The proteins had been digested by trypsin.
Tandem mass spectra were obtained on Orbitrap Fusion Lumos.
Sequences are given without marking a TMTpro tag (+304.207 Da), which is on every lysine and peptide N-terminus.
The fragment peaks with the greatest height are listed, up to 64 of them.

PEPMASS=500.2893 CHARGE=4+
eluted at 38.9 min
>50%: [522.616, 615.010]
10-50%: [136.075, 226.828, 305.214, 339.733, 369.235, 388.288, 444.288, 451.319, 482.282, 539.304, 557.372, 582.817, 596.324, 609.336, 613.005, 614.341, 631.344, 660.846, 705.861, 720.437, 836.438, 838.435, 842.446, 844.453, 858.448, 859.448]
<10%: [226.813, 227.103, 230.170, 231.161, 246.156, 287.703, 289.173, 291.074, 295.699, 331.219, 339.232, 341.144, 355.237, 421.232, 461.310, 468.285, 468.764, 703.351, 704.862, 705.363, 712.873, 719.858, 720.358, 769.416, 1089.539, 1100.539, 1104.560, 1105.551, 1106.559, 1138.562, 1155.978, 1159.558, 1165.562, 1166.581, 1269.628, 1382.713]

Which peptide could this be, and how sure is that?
{"RLYPENNEARK": "99%"}

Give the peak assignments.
{"339.733": "y_3^2", "631.344": "y_8^2", "660.846": "b_8^2", "557.372": "b_2-NH3", "596.324": "b_7^2", "451.319": "y_1", "136.075": "imm(Y)", "539.304": "b_6^2", "305.214": "tag ion", "482.282": "b_5^2", "582.817": "y_7^2", "369.235": "b_3^2", "720.437": "b_3-NH3", "231.161": "b_1^2", "769.416": "y_10^2", "421.232": "y_8^3", "712.873": "y_9^2", "295.699": "y_2-NH3^2", "461.310": "b_1", "331.219": "y_3-NH3^2", "287.703": "b_2^2", "341.144": "int(PEN)"}